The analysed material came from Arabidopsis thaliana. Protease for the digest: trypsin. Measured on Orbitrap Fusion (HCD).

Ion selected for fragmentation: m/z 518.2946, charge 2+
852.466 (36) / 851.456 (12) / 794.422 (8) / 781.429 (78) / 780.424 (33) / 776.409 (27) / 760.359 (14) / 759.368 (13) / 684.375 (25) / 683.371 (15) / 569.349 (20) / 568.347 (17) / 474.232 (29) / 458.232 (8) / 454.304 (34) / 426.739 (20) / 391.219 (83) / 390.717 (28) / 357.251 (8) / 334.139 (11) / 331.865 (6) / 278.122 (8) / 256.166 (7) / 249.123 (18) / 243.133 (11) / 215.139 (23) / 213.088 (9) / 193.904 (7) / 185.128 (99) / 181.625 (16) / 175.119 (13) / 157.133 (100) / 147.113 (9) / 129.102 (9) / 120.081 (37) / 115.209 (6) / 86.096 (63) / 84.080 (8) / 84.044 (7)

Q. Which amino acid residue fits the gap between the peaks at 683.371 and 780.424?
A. Spacing 97.053 -> proline (P), residue mass 97.053.

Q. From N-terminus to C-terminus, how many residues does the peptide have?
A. Peptide length = 10 residues.

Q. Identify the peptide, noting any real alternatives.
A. ALAPDNPPLK, probability 0.99

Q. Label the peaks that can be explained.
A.
- y1, 147.113
- y3, 357.251
- y4, 454.304
- y5, 568.347
- y6, 683.371
- y7, 780.424
- y7^2+, 390.717
- y8, 851.456
- b2, 185.128
- b3, 256.166
- y1-18, 129.102
- b8-17, 759.368
- a2, 157.133
- int(PD), 213.088
- Imm-K-17, 84.080
- Imm-L/I, 86.096

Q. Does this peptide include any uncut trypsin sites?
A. None were missed.

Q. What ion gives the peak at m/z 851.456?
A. The ion at m/z 851.456 is y8, corresponding to the last 8 residues (APDNPPLK), charge 1+.

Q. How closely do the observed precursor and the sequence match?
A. The calculated m/z comes out at 518.2953, for an error of -1.3 ppm.

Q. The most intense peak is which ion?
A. Peak m/z 157.133 -> a2: the first 2 residues (AL), charge 1+, minus CO.